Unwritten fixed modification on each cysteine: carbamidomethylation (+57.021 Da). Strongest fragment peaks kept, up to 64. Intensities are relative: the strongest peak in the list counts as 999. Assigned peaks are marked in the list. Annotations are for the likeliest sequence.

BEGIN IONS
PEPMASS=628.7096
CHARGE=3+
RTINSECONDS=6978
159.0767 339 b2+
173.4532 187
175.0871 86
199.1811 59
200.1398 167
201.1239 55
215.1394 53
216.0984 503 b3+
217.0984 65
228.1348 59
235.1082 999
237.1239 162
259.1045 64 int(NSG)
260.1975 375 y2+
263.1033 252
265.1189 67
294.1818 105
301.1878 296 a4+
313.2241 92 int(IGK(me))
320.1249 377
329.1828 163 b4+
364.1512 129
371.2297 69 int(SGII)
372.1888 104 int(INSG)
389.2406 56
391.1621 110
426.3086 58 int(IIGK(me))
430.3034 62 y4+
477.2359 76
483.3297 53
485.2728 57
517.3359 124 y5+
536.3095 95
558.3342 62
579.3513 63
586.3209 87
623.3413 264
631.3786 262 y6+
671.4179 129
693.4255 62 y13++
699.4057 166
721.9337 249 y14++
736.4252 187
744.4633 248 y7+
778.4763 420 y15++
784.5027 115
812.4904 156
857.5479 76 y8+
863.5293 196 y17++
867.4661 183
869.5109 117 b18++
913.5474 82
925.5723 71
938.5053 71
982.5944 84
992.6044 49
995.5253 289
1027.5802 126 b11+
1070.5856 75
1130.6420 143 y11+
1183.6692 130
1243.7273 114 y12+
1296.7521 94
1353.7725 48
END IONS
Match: SAGIIGK(me)LGSEIINSGIIK
Match probability: 90%
Other contenders: none found
PTMs: methylation on K7; Elemental formula: C84H150N22O26; Theoretical neutral mass: 1883.1092 Da; Intensity explained: 43%; Backbone bonds with an ion: 14 of 18; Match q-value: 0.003; Source protein: Outer membrane autotransporter barrel domain protein (HMPREF0397_0489, D5RBA4)

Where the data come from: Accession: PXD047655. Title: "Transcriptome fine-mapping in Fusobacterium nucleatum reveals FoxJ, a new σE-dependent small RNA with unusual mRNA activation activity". Sample source (organism): Fusobacterium nucleatum subsp. nucleatum ATCC 23726. The sample: strain: ATCC 23726; material: cells; genome: NZ_CP028109.1. The protease used was trypsin. Instrument = Orbitrap Fusion; fragmentation = HCD.